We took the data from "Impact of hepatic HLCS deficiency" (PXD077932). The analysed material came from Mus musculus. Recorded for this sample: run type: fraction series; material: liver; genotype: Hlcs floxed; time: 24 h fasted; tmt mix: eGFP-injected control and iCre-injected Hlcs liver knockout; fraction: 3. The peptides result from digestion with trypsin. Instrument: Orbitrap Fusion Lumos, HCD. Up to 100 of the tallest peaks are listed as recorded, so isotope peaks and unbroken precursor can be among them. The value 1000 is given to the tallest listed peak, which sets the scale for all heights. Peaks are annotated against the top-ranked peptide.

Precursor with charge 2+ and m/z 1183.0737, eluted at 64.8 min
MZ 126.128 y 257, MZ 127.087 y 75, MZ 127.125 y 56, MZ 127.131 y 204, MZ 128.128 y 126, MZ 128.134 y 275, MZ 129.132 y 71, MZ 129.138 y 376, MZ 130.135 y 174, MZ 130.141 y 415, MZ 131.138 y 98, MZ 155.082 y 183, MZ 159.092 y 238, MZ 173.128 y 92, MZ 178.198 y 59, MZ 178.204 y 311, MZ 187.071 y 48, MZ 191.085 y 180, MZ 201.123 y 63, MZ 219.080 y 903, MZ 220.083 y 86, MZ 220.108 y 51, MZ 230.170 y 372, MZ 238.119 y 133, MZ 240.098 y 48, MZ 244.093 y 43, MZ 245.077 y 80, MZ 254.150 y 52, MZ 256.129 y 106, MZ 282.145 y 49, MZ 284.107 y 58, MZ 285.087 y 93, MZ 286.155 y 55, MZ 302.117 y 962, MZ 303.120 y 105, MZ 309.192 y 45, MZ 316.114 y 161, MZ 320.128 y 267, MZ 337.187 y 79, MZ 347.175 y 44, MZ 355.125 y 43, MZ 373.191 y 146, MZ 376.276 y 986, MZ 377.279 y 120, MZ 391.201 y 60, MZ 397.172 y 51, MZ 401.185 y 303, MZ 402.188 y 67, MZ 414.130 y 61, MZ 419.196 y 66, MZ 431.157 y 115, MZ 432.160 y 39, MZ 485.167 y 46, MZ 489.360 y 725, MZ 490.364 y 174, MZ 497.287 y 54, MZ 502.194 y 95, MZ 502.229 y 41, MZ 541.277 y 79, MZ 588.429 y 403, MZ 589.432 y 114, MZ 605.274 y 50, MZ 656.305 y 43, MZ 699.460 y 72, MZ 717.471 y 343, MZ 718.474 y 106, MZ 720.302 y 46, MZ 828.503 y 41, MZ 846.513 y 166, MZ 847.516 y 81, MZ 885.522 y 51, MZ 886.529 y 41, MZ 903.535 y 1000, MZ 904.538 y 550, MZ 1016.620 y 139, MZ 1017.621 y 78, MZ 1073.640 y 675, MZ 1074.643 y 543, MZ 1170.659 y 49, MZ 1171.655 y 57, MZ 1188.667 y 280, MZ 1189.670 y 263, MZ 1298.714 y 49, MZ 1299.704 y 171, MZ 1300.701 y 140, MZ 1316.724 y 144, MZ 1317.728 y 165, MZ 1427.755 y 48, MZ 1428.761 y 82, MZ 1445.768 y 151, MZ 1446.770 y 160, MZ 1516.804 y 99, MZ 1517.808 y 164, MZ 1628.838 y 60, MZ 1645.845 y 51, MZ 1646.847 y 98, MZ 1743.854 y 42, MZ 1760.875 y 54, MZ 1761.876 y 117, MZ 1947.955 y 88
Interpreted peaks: 126.13 is reporter ion; 127.13 is reporter ion; 127.13 is reporter ion; 128.13 is reporter ion; 128.13 is reporter ion; 129.13 is reporter ion; 129.14 is reporter ion; 130.14 is reporter ion; 130.14 is reporter ion; 131.14 is reporter ion; 155.08 is b2-CH4SO; 159.09 is imm(W); 173.13 is int. TV-CO; 187.07 is int. GE; 191.09 is a2; 201.12 is int. TV; 219.08 is b2; 220.08 is b2 13C; 230.17 is whole tag; 244.09 is int. QD; 245.08 is int. DE; 256.13 is b3-CH4SO; 286.16 is int. VW; 302.12 is b3-H2O; 303.12 is b3-H2O 13C; 316.11 is int. DEA; 320.13 is b3; 376.28 is y1; 377.28 is y1 13C; 391.20 is a4; 401.19 is b4-H2O; 402.19 is b4-H2O 13C; 419.20 is b4; 431.16 is int. WDE; 432.16 is int. WDE 13C; 489.36 is y2; 490.36 is y2 13C; 502.19 is int. WDEA; 502.23 is int. TVWD; 541.28 is b5-CH4SO; 588.43 is y3; 589.43 is y3 13C; 605.27 is b5; 656.31 is b6-CH4SO; 699.46 is y4-H2O; 717.47 is y4; 718.47 is y4 13C; 720.30 is b6; 828.50 is y5-H2O; 846.51 is y5; 847.52 is y5 13C; 885.52 is y6-H2O; 886.53 is y6-H2O 13C; 903.54 is y6; 904.54 is y6 13C; 1016.62 is y7; 1017.62 is y7 13C; 1073.64 is y8; 1074.64 is y8 13C; 1170.66 is y9-H2O; 1171.66 is y9-H2O 13C; 1188.67 is y9; 1189.67 is y9 13C; 1298.71 is y10-H2O; 1299.70 is y10-NH3; 1300.70 is y10-NH3 13C; 1316.72 is y10; 1317.73 is y10 13C; 1427.76 is y11-H2O; 1428.76 is y11-H2O 13C; 1445.77 is y11; 1446.77 is y11 13C; 1516.80 is y12; 1517.81 is y12 13C; 1645.85 is y13; 1646.85 is y13 13C; 1743.85 is y14-NH3; 1760.88 is y14
Interpretation: M(+15.99)ATVWDEAEQDGIGEEVLK(+229.16) [99%]
Elemental formula: C99[13C]4H162N23[15N]O37S
Monoisotopic mass: 2364.1358 Da
Share of listed intensity explained: 90%
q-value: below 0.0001
Protein: 26S proteasome regulatory subunit 6A (Psmc3, O88685)
Protein's organism: Mus musculus